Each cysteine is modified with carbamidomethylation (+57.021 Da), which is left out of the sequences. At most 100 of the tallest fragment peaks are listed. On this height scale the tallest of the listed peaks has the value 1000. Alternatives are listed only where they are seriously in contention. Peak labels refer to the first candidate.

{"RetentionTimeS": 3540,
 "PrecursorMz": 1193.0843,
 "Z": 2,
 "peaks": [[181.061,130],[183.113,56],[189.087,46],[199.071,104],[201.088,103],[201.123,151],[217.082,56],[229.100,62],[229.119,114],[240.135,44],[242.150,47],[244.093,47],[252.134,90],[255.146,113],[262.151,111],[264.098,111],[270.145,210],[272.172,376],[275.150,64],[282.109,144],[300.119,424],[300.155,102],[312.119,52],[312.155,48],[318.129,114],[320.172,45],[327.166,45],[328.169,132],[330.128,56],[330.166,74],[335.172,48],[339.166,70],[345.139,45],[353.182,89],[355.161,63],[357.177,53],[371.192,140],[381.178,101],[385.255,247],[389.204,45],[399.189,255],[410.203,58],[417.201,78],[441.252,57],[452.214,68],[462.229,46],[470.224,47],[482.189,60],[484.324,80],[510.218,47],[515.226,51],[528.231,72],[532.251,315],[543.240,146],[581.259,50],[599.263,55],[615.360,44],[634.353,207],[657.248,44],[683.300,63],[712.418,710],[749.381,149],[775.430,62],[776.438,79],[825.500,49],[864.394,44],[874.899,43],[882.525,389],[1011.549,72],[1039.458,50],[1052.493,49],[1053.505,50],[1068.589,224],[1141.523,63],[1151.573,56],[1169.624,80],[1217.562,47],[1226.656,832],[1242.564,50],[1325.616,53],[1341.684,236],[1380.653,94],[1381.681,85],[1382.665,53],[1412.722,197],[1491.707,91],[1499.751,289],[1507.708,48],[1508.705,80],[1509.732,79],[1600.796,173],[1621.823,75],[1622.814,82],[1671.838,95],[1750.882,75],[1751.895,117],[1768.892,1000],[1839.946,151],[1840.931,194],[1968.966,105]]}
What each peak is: 183.11 (internal TV-H2O); 189.09 (a(2)); 199.07 (b(2)-H2O); 201.09 (internal EA); 201.12 (internal TV); 217.08 (b(2)); 229.10 (internal PM); 229.12 (internal VE); 240.14 (internal APA); 244.09 (internal ADG); 252.13 (internal PAT-H2O); 255.15 (y(2)-NH3); 270.15 (internal PAT); 272.17 (y(2)); 300.12 (b(3)-H2O); 300.16 (internal VEA); 312.16 (internal TVE-H2O); 318.13 (b(3)); 328.17 (internal PMV); 330.17 (internal TVE); 345.14 (internal ADGT); 357.18 (internal PATS); 385.26 (y(3)); 389.20 (a(4)); 399.19 (b(4)-H2O); 417.20 (b(4)); 441.25 (internal LPMV); 484.32 (y(4)); 528.23 (b(5)-H2O); 543.24 (internal PATSAD); 599.26 (b(6)-H2O); 615.36 (y(5)); 712.42 (y(6)); 825.50 (y(7)); 882.53 (y(8)); 1068.59 (y(10)); 1169.62 (y(11)); 1226.66 (y(12)); 1341.68 (y(13)); 1412.72 (y(14)); 1499.75 (y(15)); 1600.80 (y(16)); 1671.84 (y(17)); 1750.88 (y(18)-H2O); 1751.90 (y(18)-H2O 13C); 1768.89 (y(18)); 1968.97 (y(20))
Likeliest peptide: ESTVEAPATSADGTGEGLPMVLPR
Assignment confidence: 99%
Chemical formula: C100H165N27O38S; Calculated monoisotopic mass: 2384.1530 Da; Error: +0.5 ppm; Bond coverage: 19 of 23; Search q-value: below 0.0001; Protein: MORN repeat-containing protein 5 (LMXM_22_1270, E9AVV9); Observed mass: 2384.154 Da

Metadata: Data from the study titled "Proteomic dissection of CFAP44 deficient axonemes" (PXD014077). Sample organism: Leishmania mexicana MHOM/GT/2001/U1103. The sample: strain: MHOM/GT/2001/U1103 Cas9 T7; material: flagellar skeletons (axonemes) of promastigotes; genotype: parental (Cas9 T7); extract: detergent- and salt-insoluble flagellar skeleton fraction. Protease: trypsin. Precursors were fragmented using HCD; instrument: Q Exactive.